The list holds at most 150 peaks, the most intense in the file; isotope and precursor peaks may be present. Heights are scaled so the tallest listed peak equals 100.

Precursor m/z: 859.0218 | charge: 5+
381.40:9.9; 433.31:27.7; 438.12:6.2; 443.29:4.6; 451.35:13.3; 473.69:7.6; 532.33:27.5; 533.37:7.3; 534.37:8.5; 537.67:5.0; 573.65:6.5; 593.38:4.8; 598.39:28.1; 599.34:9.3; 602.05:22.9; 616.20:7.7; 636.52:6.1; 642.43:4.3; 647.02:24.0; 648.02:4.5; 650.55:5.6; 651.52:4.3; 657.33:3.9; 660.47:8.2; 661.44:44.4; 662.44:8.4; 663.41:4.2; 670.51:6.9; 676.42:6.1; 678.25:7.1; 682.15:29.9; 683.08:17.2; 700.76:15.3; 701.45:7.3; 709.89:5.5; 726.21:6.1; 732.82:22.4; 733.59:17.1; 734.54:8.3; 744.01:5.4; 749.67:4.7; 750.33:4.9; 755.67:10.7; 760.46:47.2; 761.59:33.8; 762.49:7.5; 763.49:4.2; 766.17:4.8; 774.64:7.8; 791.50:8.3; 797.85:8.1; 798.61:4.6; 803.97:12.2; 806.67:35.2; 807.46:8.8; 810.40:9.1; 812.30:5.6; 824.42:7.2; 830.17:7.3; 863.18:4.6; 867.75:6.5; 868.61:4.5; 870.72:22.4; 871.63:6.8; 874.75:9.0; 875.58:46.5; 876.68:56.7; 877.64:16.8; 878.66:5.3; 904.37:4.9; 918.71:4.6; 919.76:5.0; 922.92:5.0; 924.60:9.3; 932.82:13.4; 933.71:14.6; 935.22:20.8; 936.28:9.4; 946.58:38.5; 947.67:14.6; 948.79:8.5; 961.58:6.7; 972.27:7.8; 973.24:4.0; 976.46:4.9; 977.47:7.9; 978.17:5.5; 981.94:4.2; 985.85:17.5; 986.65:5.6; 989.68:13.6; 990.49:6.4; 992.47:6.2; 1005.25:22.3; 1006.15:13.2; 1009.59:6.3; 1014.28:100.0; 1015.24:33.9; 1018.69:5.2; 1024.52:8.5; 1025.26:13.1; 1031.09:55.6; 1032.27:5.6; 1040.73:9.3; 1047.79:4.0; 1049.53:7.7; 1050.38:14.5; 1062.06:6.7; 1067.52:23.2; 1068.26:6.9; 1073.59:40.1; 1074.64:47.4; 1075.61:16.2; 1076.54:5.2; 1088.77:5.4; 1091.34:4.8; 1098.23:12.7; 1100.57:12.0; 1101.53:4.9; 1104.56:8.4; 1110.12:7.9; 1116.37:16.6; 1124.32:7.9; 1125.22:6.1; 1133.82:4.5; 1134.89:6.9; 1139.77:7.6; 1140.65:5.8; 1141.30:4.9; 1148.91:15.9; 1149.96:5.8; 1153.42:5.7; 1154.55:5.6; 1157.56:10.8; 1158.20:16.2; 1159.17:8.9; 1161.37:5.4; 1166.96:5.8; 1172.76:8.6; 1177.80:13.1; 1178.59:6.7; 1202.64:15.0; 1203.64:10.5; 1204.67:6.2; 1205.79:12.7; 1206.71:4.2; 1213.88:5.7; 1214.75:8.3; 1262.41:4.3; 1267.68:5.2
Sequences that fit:
* (itraq8)-QVEVDAQQC(cam)M(ox)LEILDTAGTEQFTAMRDLYM(diox)K(itraq8): 0.75
* (itraq8)-QVEVDAQQC(cam)M(ox)LEILDTAGTEQFTAM(diox)RDLYMK(itraq8): 0.10
The peaks do not settle the modification site.
Precursor neutral mass: 4290.073 Da
Labelled peaks (top candidate):
451.35,y1
647.02,y7(2+)
806.67,y10(2+)
870.72,y11(2+)
935.22,y12(2+)
1014.28,y14(2+)
1049.53,y15(2+)
1157.56,y17(2+)
1073.59,y24(3+)
433.31,b1
532.33,b2
661.44,b3
760.46,b4
875.58,b5
946.58,b6
1074.64,b7
1202.64,b8
876.68,b12(2+)
533.37,b2+i
662.44,b3+i
947.67,b6+i
1075.61,b7+i
1203.64,b8+i

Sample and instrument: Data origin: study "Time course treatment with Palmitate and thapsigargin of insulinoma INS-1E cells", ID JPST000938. Organism of origin: Rattus rattus. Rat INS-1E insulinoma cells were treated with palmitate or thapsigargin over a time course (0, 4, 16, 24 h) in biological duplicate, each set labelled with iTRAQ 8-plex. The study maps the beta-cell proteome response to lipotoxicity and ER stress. Experimental condition: material: INS-1E insulinoma cells; strain: INS-1E. The enzyme used for digestion was trypsin. Instrument: LTQ Orbitrap Velos, CID. The fragment scans are low resolution (about ±0.5 m/z).